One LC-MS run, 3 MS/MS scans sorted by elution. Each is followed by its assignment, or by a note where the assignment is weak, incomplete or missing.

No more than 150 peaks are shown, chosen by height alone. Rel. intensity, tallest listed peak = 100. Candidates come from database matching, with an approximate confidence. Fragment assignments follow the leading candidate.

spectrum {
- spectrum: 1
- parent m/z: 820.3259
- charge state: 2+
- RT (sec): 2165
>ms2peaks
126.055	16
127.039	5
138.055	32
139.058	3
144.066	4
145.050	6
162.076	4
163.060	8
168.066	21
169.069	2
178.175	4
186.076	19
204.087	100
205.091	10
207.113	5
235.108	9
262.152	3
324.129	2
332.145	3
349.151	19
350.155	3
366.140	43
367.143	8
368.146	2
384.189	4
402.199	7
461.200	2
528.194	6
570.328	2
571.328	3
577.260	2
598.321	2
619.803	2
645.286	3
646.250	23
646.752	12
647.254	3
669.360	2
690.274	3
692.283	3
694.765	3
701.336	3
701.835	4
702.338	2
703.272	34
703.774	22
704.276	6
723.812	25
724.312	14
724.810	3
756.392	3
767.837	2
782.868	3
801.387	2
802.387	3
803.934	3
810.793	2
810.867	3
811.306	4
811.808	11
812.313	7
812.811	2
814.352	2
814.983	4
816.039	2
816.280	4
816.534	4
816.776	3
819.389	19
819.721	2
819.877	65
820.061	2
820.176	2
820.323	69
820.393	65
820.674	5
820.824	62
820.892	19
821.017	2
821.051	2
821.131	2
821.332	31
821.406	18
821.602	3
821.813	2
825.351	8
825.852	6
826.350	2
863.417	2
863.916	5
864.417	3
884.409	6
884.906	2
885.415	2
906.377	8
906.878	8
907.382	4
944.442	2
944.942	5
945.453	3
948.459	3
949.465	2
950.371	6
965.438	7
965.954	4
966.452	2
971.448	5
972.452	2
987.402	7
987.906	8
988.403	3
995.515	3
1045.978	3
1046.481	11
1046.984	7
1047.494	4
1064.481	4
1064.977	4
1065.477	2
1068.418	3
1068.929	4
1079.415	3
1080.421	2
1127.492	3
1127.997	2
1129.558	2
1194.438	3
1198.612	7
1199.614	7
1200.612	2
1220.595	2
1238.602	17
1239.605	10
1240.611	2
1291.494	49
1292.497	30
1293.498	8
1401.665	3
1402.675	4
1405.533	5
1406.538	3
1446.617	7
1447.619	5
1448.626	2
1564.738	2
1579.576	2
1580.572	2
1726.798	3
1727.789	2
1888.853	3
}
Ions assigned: 262.152 (y2 +SR); 577.260 (y5 +DAE); 692.283 (y6 +D); 950.371 (y8 +EE); 1079.415 (y9 +E); 1194.438 (y10 +D); 1291.494 (y11 +P); 646.250 (y11 2+); 1405.533 (y12 +N); 703.272 (y12 2+); 235.108 (b2 +AY); 349.151 (b3 +N); 690.274 (b6 +PDE); 694.765 (y12-NH3 2+); 207.113 (a2); 811.808 (p-NH3 2+); 820.323 (p 2+); 350.155 (b3 13C); 646.752 (y11 2+ 13C); 647.254 (y11 2+ 13C2); 703.774 (y12 2+ 13C); 704.276 (y12 2+ 13C2); 812.313 (p-NH3 2+ 13C); 812.811 (p-NH3 2+ 13C2); 820.824 (p 2+ 13C); 1080.421 (y9 13C); 1292.497 (y11 13C); 1293.498 (y11 13C2); 1406.538 (y12 13C)
Potential peptides:
  AYNPDEEEDDAESR, probability 99%
Elemental formula: C65H94N18O32
Theoretical neutral mass: 1638.6282 Da
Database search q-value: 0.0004
Observed mass: 1638.637 Da

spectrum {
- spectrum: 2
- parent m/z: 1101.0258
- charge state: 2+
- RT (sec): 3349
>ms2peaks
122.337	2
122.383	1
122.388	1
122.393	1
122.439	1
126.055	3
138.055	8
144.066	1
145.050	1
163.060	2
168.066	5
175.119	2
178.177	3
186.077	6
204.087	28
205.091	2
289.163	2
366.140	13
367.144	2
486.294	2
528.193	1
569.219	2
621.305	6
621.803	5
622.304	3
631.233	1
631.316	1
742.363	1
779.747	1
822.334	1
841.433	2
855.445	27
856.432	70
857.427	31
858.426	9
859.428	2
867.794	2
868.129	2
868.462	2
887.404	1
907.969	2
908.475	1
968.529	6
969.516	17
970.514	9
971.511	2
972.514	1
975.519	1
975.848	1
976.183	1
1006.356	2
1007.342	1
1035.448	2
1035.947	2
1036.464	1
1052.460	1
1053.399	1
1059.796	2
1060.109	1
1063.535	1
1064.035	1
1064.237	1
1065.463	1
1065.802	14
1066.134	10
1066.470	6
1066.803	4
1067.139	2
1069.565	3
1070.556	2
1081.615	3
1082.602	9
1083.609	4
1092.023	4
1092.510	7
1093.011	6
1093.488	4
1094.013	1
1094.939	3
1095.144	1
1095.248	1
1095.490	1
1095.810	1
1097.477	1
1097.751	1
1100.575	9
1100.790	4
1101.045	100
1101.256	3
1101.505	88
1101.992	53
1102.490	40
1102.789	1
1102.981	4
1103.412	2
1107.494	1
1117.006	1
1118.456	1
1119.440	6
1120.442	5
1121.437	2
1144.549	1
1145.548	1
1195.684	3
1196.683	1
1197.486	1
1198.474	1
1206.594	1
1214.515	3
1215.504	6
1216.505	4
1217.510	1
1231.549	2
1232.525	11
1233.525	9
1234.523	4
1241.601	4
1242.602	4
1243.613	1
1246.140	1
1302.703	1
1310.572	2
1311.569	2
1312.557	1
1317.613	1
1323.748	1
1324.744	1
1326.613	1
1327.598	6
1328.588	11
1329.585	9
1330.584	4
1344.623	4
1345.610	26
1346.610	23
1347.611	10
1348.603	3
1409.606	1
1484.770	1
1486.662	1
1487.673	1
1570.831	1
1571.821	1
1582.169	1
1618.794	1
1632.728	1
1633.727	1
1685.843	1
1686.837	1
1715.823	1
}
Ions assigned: 175.119 (y1 +R); 289.163 (y2 +N); 631.316 (y5 +NQ(+0.98)V); 856.432 (y7 +PQ); 969.516 (y8 +I); 1082.602 (y9 +I); 1195.684 (y10 +I); 1323.748 (y11 +Q); 1685.843 (y14 +N(+0.98)SC(+57.02)); 631.233 (b6); 1006.356 (b9 +SC(+57.02)Q); 1119.440 (b10 +I); 1232.525 (b11 +I); 1345.610 (b12 +I); 1214.515 (b11-H2O); 1215.504 (b11-NH3); 1327.598 (b12-H2O); 1328.588 (b12-NH3); 1317.613 (a12); 1092.023 (p-H2O 2+); 1092.510 (p-NH3 2+); 970.514 (y8 13C); 971.511 (y8 13C2); 972.514 (y8 13C3); 1083.609 (y9 13C); 1093.011 (p-NH3 2+ 13C); 1120.442 (b10 13C); 1121.437 (b10 13C2); 1196.683 (y10 13C); 1216.505 (b11-NH3 13C); 1217.510 (b11-NH3 13C2); 1233.525 (b11 13C); 1234.523 (b11 13C2); 1324.744 (y11 13C); 1329.585 (b12-NH3 13C); 1330.584 (b12-NH3 13C2); 1346.610 (b12 13C); 1347.611 (b12 13C2); 1348.603 (b12 13C3); 1686.837 (y14 13C)
Potential peptides:
  NTNDAN(+0.98)SC(+57.02)QIIIPQNQ(+0.98)VNR, probability 30%
  NTNDAN(+0.98)SC(+57.02)QIIIPQN(+0.98)QVNR, probability 20%
  N(+0.98)TNDANSC(+57.02)QIIIPQNQ(+0.98)VNR, probability 20%
  N(+0.98)TNDANSC(+57.02)QIIIPQN(+0.98)QVNR, probability 15%
Observed mass: 2200.037 Da

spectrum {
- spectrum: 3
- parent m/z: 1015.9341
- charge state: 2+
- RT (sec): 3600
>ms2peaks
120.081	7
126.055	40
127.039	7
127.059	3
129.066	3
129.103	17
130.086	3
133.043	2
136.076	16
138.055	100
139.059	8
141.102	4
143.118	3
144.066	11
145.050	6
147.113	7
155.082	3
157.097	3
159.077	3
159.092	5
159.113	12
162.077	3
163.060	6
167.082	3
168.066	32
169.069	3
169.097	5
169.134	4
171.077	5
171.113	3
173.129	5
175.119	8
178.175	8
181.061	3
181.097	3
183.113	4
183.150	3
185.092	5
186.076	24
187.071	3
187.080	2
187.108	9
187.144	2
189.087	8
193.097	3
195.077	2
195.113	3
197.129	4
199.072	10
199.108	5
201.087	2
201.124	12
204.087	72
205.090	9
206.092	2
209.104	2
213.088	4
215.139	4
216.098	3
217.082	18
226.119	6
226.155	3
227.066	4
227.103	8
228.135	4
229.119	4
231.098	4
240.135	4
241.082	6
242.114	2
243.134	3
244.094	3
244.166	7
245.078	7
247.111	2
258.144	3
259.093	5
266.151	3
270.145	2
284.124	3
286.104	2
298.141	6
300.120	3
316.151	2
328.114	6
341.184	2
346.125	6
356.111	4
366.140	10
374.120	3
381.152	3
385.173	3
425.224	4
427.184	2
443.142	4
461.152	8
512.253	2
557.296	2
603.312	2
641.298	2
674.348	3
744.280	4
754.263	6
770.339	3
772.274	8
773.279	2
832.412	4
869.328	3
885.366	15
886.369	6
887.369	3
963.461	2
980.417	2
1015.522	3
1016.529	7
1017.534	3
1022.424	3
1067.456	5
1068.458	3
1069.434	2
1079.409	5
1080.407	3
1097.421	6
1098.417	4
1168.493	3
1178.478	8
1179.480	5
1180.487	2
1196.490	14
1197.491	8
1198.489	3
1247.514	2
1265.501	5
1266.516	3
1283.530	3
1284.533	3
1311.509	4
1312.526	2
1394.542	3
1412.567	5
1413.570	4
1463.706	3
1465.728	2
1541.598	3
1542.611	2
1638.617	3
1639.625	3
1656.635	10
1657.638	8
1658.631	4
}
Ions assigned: 217.082 (b2 +ES); 346.125 (b3 +E); 772.274 (b7); 869.328 (b8 +P); 1097.421 (b10 +PM); 1196.490 (b11 +V); 1283.530 (b12 +S); 1412.567 (b13 +E); 1541.598 (b14 +E); 1656.635 (b15 +D); 885.366 (b16 2+ +I); 157.097 (y2-H2O); 199.072 (b2-H2O); 328.114 (b3-H2O); 754.263 (b7-H2O); 1079.409 (b10-H2O); 1178.478 (b11-H2O); 1265.501 (b12-H2O); 1638.617 (b15-H2O); 189.087 (a2); 744.280 (a7); 1069.434 (a10); 1168.493 (a11); 773.279 (b7 13C); 1080.407 (b10-H2O 13C); 1098.417 (b10 13C); 1179.480 (b11-H2O 13C); 1180.487 (b11-H2O 13C2); 1197.491 (b11 13C); 1198.489 (b11 13C2); 1284.533 (b12 13C); 1413.570 (b13 13C); 1542.611 (b14 13C); 1639.625 (b15-H2O 13C); 1657.638 (b15 13C); 1658.631 (b15 13C2)
Potential peptides:
  ESESSDHPPMVSEEDISVG, probability 99%
Elemental formula: C82H127N21O37S
Theoretical neutral mass: 2029.8422 Da
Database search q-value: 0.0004
Observed mass: 2029.854 Da

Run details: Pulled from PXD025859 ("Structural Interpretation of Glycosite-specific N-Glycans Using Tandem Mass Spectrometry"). The sample: organism: Mus musculus; material: brain; treatment: sialidase. Enzymatic digestion was performed using trypsin. Precursors were fragmented using HCD; instrument: Orbitrap Fusion Lumos.